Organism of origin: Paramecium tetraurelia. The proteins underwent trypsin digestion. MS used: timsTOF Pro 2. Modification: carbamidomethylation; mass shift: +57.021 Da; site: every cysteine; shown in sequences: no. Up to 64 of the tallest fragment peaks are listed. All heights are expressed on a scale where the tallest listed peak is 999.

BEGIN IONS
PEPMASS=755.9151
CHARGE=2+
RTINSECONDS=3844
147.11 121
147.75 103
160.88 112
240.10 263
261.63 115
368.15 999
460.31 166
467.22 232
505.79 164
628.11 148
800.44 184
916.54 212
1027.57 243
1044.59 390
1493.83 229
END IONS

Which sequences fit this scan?
[-17.0265]-QQQVQNQTLLSLK
Posterior probability: 0.99
Alternative assignments: none

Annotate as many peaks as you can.
y1 147.11, b2 240.10, b3 368.15, y4 460.31, b4 467.22, y8 916.54, y9-NH3 1027.57, y9 1044.59